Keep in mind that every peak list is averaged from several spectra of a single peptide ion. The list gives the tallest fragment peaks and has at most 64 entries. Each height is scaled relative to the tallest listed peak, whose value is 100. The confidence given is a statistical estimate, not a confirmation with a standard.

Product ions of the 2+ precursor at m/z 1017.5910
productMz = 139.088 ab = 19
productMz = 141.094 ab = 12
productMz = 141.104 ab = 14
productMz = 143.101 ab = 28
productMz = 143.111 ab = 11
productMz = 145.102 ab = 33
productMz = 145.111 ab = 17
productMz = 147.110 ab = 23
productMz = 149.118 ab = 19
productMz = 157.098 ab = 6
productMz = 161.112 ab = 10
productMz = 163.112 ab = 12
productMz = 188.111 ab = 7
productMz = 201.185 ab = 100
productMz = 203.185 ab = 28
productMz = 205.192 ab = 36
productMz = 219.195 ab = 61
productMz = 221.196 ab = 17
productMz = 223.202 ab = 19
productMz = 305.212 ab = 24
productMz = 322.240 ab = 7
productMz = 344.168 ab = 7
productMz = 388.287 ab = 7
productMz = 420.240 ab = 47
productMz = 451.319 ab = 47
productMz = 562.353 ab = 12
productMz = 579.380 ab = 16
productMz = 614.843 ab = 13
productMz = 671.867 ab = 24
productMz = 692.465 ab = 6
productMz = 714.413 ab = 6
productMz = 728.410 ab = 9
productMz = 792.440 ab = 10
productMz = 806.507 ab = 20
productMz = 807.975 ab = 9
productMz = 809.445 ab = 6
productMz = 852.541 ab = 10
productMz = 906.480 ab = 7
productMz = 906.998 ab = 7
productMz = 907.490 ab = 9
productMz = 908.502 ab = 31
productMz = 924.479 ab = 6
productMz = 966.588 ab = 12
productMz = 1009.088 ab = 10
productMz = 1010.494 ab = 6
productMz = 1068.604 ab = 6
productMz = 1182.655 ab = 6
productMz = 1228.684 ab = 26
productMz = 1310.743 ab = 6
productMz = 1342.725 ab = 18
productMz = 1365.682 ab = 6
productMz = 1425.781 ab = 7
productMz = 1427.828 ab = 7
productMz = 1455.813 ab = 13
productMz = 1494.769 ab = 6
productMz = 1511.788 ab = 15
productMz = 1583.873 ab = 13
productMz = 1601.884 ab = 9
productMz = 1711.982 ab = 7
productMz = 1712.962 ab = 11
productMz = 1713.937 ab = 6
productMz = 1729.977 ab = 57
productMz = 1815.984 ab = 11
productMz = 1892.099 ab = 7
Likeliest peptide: (itraq8)-DK(itraq8)NFDNIQK(itraq8)
Confidence in the match: firm
Molecular formula: C69[13C]21H148N23[15N]3O26
Monoisotopic mass: 2033.1674 Da
Bonds covered: 7 of 8
Order not shown by the fragments: F4-D5
Peaks accounted for: 451.319 y1, 579.380 y2, 692.465 y3, 806.507 y4, 1068.604 y6, 1182.655 y7, 807.975 y8^2, 420.240 b1, 852.541 b2, 966.588 b3, 1228.684 b5, 614.843 b5^2, 1342.725 b6, 671.867 b6^2, 1455.813 b7, 728.410 b7^2, 1583.873 b8, 792.440 b8^2, 562.353 y2-NH3, 1427.828 a7, 1009.088 precursor-NH3^2, 809.445 int(K(itraq8)NFD), 305.212 whole tag

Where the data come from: Material from Escherichia coli was analysed. Fragmentation was done with HCD.